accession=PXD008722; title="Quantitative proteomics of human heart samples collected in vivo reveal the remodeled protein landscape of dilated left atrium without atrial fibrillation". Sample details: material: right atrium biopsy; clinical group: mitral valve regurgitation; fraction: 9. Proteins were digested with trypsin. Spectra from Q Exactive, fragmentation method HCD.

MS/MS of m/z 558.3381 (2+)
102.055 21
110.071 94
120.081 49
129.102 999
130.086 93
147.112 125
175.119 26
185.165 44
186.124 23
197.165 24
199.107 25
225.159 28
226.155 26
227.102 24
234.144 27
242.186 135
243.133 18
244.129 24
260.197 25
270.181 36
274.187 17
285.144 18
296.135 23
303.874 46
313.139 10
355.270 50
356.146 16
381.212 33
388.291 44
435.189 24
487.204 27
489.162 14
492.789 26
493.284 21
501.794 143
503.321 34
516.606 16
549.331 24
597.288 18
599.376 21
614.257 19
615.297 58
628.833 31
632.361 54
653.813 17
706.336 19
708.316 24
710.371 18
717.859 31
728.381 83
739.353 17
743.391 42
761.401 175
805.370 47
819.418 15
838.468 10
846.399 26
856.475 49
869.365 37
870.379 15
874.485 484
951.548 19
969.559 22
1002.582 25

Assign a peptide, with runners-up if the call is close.
LKIEEDKLK
Certainty: near certain

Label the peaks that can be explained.
imm(E) (102.055) | y1-H2O (129.102) | y1-NH3 (130.086) | y1 (147.112) | b2-NH3 (225.159) | b4-NH3++ (234.144) | b2 (242.186) | int(IE) (243.133) | int(DK) (244.129) | y2 (260.197) | b3 (355.270) | y3 (388.291) | int(IEED) (487.204) | y8-H2O++ (492.789) | y8-NH3++ (493.284) | y8++ (501.794) | y4 (503.321) | precursor-H2O++ (549.331) | y5 (632.361) | b6-H2O (710.371) | b6 (728.381) | y6-H2O (743.391) | y6 (761.401) | b7-H2O (838.468) | b7 (856.475) | y7 (874.485) | b8-H2O (951.548) | b8 (969.559) | y8 (1002.582)

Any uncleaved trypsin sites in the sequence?
The sequence shows 2: after K2 and K7.